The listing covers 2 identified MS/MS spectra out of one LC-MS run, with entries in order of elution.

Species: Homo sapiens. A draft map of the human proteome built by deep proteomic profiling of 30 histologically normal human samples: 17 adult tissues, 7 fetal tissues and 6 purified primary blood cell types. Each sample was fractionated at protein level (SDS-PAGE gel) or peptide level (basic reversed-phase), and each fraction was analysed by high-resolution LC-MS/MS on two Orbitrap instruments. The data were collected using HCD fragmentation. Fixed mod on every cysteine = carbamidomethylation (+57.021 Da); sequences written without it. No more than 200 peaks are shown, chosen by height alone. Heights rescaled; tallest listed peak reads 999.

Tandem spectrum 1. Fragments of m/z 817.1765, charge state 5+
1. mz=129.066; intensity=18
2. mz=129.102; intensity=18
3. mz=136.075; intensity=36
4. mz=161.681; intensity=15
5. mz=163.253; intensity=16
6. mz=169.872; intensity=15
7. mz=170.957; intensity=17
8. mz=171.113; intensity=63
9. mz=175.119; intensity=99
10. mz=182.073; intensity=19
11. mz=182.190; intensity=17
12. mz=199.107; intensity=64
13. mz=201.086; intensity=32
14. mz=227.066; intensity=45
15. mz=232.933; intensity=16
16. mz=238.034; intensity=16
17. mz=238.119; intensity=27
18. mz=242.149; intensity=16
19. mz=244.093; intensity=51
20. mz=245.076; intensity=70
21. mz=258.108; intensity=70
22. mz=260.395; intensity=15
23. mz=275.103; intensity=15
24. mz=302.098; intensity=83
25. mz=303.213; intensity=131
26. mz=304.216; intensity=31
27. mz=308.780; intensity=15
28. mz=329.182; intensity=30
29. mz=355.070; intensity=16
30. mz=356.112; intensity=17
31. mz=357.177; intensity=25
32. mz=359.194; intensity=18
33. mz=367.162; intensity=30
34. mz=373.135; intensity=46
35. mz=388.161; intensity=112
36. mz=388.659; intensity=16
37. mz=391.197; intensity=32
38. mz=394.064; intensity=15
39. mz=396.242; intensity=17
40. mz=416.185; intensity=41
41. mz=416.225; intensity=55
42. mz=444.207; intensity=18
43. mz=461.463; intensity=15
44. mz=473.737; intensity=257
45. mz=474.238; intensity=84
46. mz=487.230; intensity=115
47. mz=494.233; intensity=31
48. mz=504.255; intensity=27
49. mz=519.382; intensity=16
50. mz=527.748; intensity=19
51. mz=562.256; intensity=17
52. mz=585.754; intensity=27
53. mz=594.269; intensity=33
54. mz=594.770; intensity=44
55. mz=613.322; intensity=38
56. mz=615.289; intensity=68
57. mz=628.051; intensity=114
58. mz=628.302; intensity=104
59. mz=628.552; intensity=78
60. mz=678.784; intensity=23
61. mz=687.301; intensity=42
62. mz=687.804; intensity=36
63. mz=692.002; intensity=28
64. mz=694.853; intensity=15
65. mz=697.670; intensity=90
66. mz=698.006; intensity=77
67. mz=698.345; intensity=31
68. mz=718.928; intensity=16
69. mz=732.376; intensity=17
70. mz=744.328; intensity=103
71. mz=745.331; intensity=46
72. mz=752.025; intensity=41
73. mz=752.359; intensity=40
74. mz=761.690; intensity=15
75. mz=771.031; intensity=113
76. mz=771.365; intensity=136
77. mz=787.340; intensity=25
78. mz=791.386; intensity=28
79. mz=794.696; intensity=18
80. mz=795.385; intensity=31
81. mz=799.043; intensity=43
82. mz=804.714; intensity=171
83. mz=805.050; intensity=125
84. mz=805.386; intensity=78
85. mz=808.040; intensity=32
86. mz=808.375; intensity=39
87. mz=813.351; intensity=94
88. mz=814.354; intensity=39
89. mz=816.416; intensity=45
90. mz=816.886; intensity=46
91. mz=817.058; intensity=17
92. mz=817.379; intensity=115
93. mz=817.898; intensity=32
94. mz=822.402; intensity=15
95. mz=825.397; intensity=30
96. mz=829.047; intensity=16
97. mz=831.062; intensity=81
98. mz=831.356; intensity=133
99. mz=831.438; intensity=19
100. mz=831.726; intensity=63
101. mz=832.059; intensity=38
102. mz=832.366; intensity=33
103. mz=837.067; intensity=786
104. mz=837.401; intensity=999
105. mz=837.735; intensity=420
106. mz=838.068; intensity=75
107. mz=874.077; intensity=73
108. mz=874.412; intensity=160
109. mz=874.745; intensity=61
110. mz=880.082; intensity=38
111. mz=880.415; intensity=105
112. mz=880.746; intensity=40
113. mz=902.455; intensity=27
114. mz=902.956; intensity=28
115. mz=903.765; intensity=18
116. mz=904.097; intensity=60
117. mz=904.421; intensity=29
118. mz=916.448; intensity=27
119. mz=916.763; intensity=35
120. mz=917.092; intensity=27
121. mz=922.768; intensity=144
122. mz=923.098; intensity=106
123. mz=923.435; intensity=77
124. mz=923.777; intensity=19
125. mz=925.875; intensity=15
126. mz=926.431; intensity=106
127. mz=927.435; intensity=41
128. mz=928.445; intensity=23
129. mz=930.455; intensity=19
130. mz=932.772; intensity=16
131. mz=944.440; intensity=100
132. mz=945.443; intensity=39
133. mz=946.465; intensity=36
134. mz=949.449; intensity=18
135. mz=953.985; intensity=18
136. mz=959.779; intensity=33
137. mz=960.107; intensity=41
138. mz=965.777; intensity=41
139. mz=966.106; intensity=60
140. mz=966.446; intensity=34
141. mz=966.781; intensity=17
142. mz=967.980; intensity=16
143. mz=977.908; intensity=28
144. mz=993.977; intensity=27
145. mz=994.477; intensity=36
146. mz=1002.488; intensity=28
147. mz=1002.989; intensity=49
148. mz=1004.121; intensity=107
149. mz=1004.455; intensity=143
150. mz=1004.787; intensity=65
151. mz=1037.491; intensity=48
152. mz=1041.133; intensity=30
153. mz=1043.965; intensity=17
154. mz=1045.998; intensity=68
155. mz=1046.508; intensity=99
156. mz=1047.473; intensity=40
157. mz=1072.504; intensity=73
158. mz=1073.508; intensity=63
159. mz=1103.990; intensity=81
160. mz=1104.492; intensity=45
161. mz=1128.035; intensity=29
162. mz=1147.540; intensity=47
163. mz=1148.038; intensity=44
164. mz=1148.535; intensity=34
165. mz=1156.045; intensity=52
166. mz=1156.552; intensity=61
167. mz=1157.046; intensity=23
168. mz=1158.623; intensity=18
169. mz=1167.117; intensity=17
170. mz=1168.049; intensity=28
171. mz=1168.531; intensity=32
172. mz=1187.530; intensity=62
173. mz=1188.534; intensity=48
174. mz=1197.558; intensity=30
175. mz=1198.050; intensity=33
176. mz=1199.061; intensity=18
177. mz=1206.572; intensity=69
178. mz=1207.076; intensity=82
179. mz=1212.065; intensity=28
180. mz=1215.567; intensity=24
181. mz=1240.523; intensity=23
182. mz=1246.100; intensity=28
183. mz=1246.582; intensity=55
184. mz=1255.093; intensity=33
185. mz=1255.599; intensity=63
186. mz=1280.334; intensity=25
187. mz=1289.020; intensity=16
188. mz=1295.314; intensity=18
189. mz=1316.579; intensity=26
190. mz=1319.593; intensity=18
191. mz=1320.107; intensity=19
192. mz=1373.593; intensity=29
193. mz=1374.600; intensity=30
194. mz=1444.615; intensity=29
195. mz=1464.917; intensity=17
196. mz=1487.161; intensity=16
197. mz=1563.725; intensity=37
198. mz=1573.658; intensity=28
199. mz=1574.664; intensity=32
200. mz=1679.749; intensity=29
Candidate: SYHVQESLQDEGAEPTGYSAELSSEGIRDDRNEEKR
Match confidence: 0.99
Intensity explained: 75%
Fragment ions: 129.066 -> internal-GA, 136.075 -> immonium Y, 171.113 -> internal-GI, 175.119 -> y_1+, 199.107 -> internal-PT, 201.086 -> internal-AE, 227.066 -> internal-DE-H2O, 242.149 -> internal-LQ, 244.093 -> internal-QD, 245.076 -> internal-DE, 258.108 -> internal-QE, 302.098 -> internal-DEG, 303.213 -> y_2+, 304.216 -> y_2+ iso1, 329.182 -> internal-SLQ, 357.177 -> internal-VQE, 373.135 -> internal-QDE, 388.161 -> b_3+, 416.185 -> b_7++, 416.225 -> y_6++, 444.207 -> internal-VQES, 473.737 -> y_7++, 474.238 -> y_7++ iso1, 487.230 -> b_4+, 494.233 -> internal-HVQE, 527.748 -> b_9-H2O++, 585.754 -> b_10-NH3++, 594.269 -> b_10++, 594.770 -> b_10++ iso1, 615.289 -> b_5+, 678.784 -> b_12-NH3++, 687.301 -> b_12++, 687.804 -> b_12++ iso1, 697.670 -> y_18+++, 698.006 -> y_18+++ iso1, 698.345 -> y_18+++ iso2, 744.328 -> b_6+, 745.331 -> b_6+ iso1, 752.025 -> y_19+++, 752.359 -> y_19+++ iso1, 771.031 -> y_20+++, 771.365 -> y_20+++ iso1, 787.340 -> b_14++, 804.714 -> y_21+++, 805.050 -> y_21+++ iso1, 805.386 -> y_21+++ iso2, 813.351 -> b_7-H2O+, 814.354 -> b_7-H2O+ iso1, 831.356 -> b_7+, 831.438 -> y_6+, 837.067 -> y_22+++, 837.401 -> y_22+++ iso1, 837.735 -> y_22+++ iso2, 838.068 -> y_22+++ iso3, 880.082 -> y_23+++, 880.415 -> y_23+++ iso1, 880.746 -> y_23+++ iso2, 902.455 -> y_15++, 902.956 -> y_15++ iso1, 903.765 -> y_24+++, 916.448 -> a_8+, 922.768 -> y_25+++, 923.098 -> y_25+++ iso1, 923.435 -> y_25+++ iso2, 923.777 -> y_25+++ iso3, 926.431 -> b_8-H2O+, 927.435 -> b_8-H2O+ iso1, 928.445 -> b_8-H2O+ iso2, 944.440 -> b_8+, 945.443 -> b_8+ iso1, 946.465 -> y_7+, 965.777 -> y_26+++, 966.106 -> y_26+++ iso1, 966.446 -> y_26+++ iso2, 966.781 -> y_26+++ iso3, 993.977 -> y_17-NH3++, 994.477 -> y_17-NH3++ iso1, 1002.488 -> y_17++, 1002.989 -> y_17++ iso1, 1004.121 -> y_27+++, 1004.455 -> y_27+++ iso1, 1004.787 -> y_27+++ iso2, 1037.491 -> y_18-NH3++, 1045.998 -> y_18++, 1046.508 -> y_18++ iso1, 1072.504 -> b_9+, 1073.508 -> b_9+ iso1, 1147.540 -> y_20-NH3++, 1148.038 -> y_20-NH3++ iso1, 1148.535 -> y_20-NH3++ iso2, 1156.045 -> y_20++, 1156.552 -> y_20++ iso1, 1157.046 -> y_20++ iso2, 1187.530 -> b_10+, 1188.534 -> b_10+ iso1, 1197.558 -> y_21-H2O++, 1198.050 -> y_21-H2O++ iso1, 1206.572 -> y_21++, 1207.076 -> y_21++ iso1, 1246.100 -> y_22-H2O++, 1246.582 -> y_22-NH3++, 1255.093 -> y_22++, 1255.599 -> y_22++ iso1, 1316.579 -> b_11+, 1373.593 -> b_12+, 1374.600 -> b_12+ iso1, 1444.615 -> b_13+, 1573.658 -> b_14+, 1574.664 -> b_14+ iso1

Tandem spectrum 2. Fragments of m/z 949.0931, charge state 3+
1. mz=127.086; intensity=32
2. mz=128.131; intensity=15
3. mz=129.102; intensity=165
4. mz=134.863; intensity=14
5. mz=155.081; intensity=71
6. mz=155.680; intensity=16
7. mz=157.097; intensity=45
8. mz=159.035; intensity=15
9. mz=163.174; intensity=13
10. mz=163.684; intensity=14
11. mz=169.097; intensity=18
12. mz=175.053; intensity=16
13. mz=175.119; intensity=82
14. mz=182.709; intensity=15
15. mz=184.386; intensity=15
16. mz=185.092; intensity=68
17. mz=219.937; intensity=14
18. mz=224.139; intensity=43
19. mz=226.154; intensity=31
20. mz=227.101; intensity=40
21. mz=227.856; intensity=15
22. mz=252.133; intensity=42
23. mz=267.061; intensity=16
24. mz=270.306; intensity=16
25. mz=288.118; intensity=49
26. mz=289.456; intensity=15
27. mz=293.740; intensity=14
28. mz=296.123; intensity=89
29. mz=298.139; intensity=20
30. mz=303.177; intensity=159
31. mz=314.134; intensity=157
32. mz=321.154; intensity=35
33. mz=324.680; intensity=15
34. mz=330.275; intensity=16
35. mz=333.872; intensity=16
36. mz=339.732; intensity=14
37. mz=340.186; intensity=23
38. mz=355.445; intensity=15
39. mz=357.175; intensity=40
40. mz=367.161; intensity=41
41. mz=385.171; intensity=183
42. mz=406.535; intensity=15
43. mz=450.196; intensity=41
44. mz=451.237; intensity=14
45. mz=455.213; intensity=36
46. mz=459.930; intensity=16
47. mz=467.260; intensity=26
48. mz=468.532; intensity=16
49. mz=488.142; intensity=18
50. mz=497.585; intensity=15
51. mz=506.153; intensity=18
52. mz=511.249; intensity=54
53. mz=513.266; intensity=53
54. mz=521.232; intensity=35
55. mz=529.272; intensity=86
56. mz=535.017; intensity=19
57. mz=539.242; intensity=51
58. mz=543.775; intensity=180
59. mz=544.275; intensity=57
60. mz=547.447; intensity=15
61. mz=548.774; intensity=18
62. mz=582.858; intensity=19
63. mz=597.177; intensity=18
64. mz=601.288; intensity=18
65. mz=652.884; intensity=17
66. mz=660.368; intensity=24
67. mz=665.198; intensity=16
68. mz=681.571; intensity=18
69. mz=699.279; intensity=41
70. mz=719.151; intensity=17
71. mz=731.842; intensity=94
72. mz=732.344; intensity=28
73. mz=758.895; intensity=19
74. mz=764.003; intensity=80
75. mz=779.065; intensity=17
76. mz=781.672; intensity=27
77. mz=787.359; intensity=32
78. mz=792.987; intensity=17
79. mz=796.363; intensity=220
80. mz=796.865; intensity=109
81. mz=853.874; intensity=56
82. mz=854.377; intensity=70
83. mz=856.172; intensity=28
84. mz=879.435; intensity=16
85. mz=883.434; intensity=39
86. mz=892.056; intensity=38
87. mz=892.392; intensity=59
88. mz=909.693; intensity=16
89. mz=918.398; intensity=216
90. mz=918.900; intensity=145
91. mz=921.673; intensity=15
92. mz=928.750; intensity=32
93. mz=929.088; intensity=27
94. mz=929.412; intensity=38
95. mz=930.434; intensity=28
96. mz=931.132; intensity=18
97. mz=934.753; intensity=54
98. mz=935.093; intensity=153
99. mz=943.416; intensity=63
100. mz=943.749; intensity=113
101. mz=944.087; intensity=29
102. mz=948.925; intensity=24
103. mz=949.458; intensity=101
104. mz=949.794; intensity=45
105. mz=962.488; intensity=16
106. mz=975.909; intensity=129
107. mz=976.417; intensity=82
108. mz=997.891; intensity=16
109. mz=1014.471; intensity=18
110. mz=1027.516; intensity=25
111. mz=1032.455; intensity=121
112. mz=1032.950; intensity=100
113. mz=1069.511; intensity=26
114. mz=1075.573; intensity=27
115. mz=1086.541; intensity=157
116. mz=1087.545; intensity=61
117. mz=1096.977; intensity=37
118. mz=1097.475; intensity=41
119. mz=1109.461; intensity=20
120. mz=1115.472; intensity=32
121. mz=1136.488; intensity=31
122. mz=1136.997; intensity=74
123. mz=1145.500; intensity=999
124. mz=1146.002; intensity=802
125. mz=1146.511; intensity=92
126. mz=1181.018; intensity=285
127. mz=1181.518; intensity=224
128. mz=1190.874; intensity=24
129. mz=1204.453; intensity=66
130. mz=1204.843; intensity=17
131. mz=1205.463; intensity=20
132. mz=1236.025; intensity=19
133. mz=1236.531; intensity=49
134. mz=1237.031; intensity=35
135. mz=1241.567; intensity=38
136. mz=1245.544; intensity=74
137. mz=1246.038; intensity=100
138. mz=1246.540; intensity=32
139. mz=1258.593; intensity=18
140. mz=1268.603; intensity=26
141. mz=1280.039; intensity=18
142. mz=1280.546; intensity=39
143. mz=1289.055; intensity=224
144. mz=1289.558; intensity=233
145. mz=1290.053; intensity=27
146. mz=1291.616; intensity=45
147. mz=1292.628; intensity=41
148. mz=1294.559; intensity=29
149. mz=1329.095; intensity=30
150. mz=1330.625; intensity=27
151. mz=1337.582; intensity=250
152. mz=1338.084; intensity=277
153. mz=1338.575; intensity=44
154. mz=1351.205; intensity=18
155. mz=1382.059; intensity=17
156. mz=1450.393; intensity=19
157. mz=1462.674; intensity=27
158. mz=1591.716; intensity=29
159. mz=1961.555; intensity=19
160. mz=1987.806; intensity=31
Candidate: (carb)-KPSEAPELDEDEGFGDWSQRPEQR
Match confidence: 0.99
Intensity explained: 74%
Fragment ions: 157.097 -> internal-PS-CO, 169.097 -> internal-AP, 175.119 -> y_1+, 185.092 -> internal-PS, 227.101 -> internal-PE, 252.133 -> b_2-NH3+, 288.118 -> internal-SEA, 296.123 -> internal-PSE-H2O, 298.139 -> internal-EAP, 303.177 -> y_2+, 314.134 -> internal-PSE, 340.186 -> internal-PEL, 385.171 -> internal-PSEA, 455.213 -> internal-PELD, 529.272 -> y_4+, 539.242 -> b_5-NH3+, 543.775 -> y_8++, 544.275 -> y_8++ iso1, 601.288 -> y_9++, 699.279 -> internal-PELDED, 731.842 -> y_12++, 732.344 -> y_12++ iso1, 787.359 -> y_13-H2O++, 796.363 -> y_13++, 796.865 -> y_13++ iso1, 853.874 -> y_14++, 854.377 -> y_14++ iso1, 883.434 -> y_7-NH3+, 892.056 -> y_23+++, 892.392 -> y_23+++ iso1, 918.398 -> y_15++, 918.900 -> y_15++ iso1, 943.416 -> precursor-NH3+++, 943.749 -> precursor-NH3+++ iso1, 944.087 -> precursor-NH3+++ iso2, 975.909 -> y_16++, 976.417 -> y_16++ iso1, 1032.455 -> y_17++, 1032.950 -> y_17++ iso1, 1069.511 -> y_8-NH3+, 1086.541 -> y_8+, 1087.545 -> y_8+ iso1, 1096.977 -> y_18++, 1097.475 -> y_18++ iso1, 1136.488 -> y_19-H2O++, 1136.997 -> y_19-NH3++, 1145.500 -> y_19++, 1146.002 -> y_19++ iso1, 1146.511 -> y_19++ iso2, 1181.018 -> y_20++, 1181.518 -> y_20++ iso1, 1236.531 -> b_11-H2O+, 1241.567 -> y_10-NH3+, 1245.544 -> y_21++, 1246.038 -> y_21++ iso1, 1246.540 -> y_21++ iso2, 1258.593 -> y_10+, 1280.546 -> y_22-NH3++, 1289.055 -> y_22++, 1289.558 -> y_22++ iso1, 1290.053 -> y_22++ iso2, 1337.582 -> y_23++, 1338.084 -> y_23++ iso1, 1338.575 -> y_23++ iso2, 1462.674 -> y_12+, 1591.716 -> y_13+